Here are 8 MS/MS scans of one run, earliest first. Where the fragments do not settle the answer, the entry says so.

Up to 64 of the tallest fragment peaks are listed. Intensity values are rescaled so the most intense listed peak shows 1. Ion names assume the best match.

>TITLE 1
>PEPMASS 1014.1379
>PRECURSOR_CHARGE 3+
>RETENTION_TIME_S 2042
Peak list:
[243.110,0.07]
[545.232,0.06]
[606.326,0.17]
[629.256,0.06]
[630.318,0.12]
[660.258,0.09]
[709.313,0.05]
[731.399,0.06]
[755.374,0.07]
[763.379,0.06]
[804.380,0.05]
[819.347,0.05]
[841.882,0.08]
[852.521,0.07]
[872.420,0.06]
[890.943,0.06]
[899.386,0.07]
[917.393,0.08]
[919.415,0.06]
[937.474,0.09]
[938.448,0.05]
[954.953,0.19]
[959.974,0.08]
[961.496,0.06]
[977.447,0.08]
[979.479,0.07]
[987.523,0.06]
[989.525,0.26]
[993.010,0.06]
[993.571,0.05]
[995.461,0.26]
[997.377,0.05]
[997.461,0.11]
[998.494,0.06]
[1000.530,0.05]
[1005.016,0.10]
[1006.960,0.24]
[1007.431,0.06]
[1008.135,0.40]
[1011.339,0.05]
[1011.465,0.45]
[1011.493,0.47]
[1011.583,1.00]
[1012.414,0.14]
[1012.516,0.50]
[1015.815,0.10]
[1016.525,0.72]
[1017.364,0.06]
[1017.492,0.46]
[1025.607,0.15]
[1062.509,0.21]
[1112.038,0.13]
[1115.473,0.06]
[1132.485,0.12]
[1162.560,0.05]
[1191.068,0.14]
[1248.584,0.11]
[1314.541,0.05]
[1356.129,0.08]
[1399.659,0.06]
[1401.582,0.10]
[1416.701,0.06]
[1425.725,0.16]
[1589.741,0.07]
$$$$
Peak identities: {"243.110": "b3", "545.232": "b7", "660.258": "b8", "763.379": "y14++", "899.386": "b11-H2O", "917.393": "b11", "954.953": "y18++", "1008.135": "precursor-H2O+++", "1062.509": "y20++", "1112.038": "y21++", "1115.473": "b13-NH3", "1132.485": "b13", "1162.560": "y22++", "1191.068": "y23++", "1248.584": "y24++", "1356.129": "y27++", "1399.659": "y28++"}
Rank 1: NGASGSAN[+0.9840]GTVSQPSAQGSFTELPSHNPSPR [fairly confident]
Mass error: +0.0 ppm | Intensity explained: 21% | Bonds covered: 9 of 30 | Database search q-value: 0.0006

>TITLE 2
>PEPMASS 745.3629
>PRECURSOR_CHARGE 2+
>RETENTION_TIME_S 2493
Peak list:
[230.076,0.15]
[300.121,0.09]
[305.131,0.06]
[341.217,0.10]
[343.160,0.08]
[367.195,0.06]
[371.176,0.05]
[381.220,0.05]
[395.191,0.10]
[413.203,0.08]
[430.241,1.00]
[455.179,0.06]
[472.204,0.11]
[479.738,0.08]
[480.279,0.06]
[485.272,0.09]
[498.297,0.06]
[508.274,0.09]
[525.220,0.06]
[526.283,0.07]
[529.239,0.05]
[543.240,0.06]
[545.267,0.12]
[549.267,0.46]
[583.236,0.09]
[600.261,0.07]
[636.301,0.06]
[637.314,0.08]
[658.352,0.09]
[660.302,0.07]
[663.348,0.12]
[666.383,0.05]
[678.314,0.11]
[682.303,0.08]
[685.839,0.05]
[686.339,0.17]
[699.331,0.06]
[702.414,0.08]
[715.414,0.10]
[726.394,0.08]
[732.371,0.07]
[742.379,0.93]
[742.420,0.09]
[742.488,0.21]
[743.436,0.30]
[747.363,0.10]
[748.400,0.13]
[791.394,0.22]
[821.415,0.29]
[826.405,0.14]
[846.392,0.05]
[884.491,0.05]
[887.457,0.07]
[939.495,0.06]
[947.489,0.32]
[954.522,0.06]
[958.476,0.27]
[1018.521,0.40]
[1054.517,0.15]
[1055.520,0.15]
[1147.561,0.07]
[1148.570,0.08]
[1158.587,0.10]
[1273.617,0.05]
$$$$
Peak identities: {"230.076": "b2", "341.217": "AGVI internal", "343.160": "b3", "455.179": "b4-NH3", "472.204": "b4", "485.272": "y5-CH4SO", "543.240": "b5", "549.267": "y5", "583.236": "b6-NH3", "600.261": "b6", "660.302": "y6-H2O", "678.314": "y6", "682.303": "b7-NH3", "699.331": "b7", "791.394": "y7", "947.489": "y9", "954.522": "y10-CH4SO", "1018.521": "y10", "1147.561": "y11", "1148.570": "y11 M+1"}
Rank 1: NN[+0.9840]LEAGVIEPAM[+15.9949]SK [fairly confident]; or N[+0.9840]NLEAGVIEPAM[+15.9949]SK [doubtful]
Mass error: -1.2 ppm | Intensity explained: 31% | Bonds covered: 8 of 13

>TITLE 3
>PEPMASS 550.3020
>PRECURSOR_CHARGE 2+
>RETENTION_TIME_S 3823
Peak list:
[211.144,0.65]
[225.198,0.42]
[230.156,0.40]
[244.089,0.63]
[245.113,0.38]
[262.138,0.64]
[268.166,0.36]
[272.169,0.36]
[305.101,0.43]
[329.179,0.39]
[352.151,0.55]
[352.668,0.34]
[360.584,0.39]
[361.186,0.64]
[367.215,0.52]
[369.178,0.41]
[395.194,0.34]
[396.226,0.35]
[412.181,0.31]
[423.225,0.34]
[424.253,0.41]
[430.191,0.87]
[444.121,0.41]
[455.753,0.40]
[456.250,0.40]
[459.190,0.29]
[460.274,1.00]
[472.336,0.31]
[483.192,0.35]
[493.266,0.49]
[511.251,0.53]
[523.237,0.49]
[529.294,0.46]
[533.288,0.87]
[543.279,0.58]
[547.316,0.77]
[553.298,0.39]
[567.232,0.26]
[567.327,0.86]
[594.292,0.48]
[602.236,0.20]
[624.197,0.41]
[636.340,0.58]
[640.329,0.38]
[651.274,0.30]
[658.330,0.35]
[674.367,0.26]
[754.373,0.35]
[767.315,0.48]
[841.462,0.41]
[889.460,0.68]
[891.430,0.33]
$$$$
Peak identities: {"211.144": "b2", "245.113": "y2-NH3", "262.138": "y2", "329.179": "y6-H2O++", "430.191": "VDQS internal", "460.274": "y4", "493.266": "y9-NH3++", "529.294": "y5-H2O", "547.316": "y5", "553.298": "b5", "640.329": "b6", "658.330": "y6-NH3", "889.460": "y8"}
Rank 1: PIVDQSVVDK [doubtful]

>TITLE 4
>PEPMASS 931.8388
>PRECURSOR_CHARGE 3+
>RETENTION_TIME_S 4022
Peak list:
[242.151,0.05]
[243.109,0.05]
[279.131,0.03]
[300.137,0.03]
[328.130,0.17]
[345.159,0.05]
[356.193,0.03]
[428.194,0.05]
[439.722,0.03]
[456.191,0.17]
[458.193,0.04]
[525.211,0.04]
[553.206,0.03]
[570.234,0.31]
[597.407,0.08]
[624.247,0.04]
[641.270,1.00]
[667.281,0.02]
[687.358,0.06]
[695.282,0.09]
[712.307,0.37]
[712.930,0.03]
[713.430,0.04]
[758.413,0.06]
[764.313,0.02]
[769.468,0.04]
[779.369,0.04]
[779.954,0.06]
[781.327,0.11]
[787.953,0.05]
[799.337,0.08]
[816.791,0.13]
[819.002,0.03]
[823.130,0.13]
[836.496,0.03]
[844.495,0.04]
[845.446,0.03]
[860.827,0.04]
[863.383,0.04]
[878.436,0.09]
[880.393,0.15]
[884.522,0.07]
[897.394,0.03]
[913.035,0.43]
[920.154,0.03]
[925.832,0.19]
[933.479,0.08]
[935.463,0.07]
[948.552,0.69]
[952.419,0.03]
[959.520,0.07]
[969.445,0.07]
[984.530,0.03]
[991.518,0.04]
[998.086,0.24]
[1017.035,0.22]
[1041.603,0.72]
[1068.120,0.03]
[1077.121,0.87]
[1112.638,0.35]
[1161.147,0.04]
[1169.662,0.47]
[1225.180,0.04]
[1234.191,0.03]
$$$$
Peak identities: {"345.159": "b3", "428.194": "a4", "456.191": "b4", "553.206": "b5-NH3", "570.234": "b5", "597.407": "y5", "624.247": "b6-NH3", "641.270": "b6", "695.282": "b7-NH3", "712.307": "b7", "712.930": "y13++", "713.430": "y13++ M+1", "769.468": "y14++", "781.327": "b8-H2O", "799.337": "b8", "819.002": "y15++", "880.393": "b9-H2O", "884.522": "y16++", "913.035": "y17++", "925.832": "precursor-H2O+++", "948.552": "y18++", "952.419": "b10-NH3", "969.445": "b10", "998.086": "y19++", "1041.603": "y20++", "1068.120": "y21-H2O++", "1077.121": "y21++", "1112.638": "y22++", "1161.147": "y23-NH3++", "1169.662": "y23++", "1225.180": "y24++"}
Rank 1: C[+57.0215]ALQ[-17.0265]NAASVAGMVLTTQAIVVDKPKPK [leaning]; or C[+57.0215]ALQN[-17.0265]AASVAGMVLTTQAIVVDKPKPK [doubtful]

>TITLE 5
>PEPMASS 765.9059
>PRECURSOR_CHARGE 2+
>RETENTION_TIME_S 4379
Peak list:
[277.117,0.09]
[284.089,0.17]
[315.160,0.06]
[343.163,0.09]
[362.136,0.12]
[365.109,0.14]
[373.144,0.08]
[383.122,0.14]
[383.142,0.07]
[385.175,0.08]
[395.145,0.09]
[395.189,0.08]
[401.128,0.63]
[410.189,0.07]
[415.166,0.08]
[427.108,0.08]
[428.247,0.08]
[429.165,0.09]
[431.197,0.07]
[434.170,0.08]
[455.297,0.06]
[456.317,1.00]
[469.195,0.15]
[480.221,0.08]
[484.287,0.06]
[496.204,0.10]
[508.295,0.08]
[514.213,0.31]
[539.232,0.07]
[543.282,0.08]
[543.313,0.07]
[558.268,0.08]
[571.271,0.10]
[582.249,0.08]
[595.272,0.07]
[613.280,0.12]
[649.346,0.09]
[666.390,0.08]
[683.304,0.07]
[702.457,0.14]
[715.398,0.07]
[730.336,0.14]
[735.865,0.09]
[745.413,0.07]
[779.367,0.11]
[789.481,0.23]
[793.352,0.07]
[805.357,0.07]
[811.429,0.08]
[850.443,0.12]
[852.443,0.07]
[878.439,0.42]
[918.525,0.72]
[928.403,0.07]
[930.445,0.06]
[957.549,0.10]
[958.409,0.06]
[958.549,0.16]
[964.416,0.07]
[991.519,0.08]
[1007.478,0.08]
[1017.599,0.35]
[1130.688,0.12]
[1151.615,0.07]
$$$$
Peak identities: {"383.122": "b3-H2O", "401.128": "b3", "456.317": "y4", "496.204": "b4-H2O", "514.213": "b4", "595.272": "b5-H2O", "613.280": "b5", "702.457": "y6", "789.481": "y7", "918.525": "y8", "958.409": "b8-H2O", "1017.599": "y9", "1130.688": "y10"}
Rank 1: [+42.0106]-ENDLVESFVPLVK [leaning]

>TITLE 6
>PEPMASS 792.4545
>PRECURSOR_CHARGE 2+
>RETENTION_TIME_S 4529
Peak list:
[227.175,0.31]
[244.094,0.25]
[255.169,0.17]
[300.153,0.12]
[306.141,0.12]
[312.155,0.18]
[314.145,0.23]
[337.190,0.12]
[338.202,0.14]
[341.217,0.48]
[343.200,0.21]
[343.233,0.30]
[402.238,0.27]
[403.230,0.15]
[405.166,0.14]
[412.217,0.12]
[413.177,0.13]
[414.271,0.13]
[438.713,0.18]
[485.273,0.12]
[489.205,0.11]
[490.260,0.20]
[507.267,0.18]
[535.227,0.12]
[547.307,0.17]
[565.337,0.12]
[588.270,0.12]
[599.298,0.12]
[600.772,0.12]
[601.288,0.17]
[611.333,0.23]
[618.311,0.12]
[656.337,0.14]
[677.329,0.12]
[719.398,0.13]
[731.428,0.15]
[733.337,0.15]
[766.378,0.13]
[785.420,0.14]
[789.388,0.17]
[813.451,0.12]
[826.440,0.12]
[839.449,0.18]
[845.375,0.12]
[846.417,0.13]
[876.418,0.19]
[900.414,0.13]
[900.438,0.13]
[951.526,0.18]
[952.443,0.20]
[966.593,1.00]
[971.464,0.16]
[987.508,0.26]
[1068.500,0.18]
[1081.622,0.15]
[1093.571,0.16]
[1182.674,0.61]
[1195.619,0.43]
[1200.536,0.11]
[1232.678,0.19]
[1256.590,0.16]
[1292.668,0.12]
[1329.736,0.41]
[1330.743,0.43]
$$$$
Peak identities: {"227.175": "a2", "255.169": "b2", "343.233": "y3", "402.238": "b3", "414.271": "y4", "485.273": "b4-H2O", "618.311": "b5", "966.593": "y9", "1081.622": "y10", "1182.674": "y11", "1329.736": "y12", "1330.743": "y12 M+1"}
Rank 1: [+42.0106]-LVFTDPIQTLAPVK [doubtful]

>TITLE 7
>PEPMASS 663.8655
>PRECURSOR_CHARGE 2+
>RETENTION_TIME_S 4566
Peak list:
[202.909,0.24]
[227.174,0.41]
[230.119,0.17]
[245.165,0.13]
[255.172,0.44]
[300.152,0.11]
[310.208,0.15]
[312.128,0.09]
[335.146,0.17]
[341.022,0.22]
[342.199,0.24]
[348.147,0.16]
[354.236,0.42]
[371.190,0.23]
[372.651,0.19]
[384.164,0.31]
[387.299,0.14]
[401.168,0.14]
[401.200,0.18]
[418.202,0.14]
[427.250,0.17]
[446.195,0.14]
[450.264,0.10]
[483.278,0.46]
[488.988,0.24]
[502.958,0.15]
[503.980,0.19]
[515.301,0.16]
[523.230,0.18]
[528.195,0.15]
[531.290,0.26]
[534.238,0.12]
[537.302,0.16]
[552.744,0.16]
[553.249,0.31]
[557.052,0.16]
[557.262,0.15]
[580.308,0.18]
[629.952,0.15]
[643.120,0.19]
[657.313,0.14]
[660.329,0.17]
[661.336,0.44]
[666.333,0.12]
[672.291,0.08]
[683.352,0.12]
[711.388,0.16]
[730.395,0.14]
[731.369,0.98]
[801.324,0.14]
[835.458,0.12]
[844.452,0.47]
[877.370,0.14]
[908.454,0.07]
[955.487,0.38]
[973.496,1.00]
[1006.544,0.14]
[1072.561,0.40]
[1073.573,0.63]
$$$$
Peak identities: {"227.174": "a2", "255.172": "b2", "342.199": "LVE internal", "354.236": "b3", "371.190": "ELQ internal", "418.202": "y3", "483.278": "b4", "531.290": "y4", "660.329": "y5", "731.369": "y6", "844.452": "y7", "955.487": "y8-H2O", "973.496": "y8", "1072.561": "y9"}
Rank 1: [+42.0106]-VLVELAELQDR [fairly confident]
Mass error: -2.0 ppm | Intensity explained: 43% | Bonds covered: 7 of 10 | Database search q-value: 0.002

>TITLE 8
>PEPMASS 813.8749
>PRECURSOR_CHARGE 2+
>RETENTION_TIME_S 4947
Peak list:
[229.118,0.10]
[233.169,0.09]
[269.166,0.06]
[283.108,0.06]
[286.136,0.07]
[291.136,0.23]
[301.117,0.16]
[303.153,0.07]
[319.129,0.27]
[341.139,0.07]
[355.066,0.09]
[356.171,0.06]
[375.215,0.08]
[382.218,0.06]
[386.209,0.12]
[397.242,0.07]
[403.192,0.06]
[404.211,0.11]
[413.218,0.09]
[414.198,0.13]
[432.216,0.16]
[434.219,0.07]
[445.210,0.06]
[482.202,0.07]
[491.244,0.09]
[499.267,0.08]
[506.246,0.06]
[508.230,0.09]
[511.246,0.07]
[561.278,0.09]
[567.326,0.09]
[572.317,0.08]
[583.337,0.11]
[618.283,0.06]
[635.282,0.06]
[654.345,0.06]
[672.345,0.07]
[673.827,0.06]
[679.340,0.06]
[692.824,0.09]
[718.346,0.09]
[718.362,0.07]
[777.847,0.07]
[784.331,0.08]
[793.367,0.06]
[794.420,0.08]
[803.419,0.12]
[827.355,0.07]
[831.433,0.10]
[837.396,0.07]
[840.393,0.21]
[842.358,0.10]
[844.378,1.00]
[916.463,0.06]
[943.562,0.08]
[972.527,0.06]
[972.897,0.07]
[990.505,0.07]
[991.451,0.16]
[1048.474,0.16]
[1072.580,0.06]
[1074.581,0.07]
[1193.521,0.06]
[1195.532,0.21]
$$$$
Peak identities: {"291.136": "a2", "301.117": "b2-H2O", "319.129": "b2", "414.198": "b3-H2O", "432.216": "b3", "561.278": "b4-H2O", "827.355": "y6-NH3", "844.378": "y6", "991.451": "y7", "1048.474": "y8", "1195.532": "y9"}
Rank 1: [+42.0106]-EFIFGFPPC[+57.0215]WER [doubtful]

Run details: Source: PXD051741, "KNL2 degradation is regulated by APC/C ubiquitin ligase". Sample source (organism): Arabidopsis thaliana. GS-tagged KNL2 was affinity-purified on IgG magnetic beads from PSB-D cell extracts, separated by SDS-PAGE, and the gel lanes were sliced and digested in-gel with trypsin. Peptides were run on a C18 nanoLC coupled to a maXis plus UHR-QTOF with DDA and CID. Sample details: extract: IgG bead affinity purification, in-gel tryptic digest. The sample was digested using trypsin. The instrument used was maXis.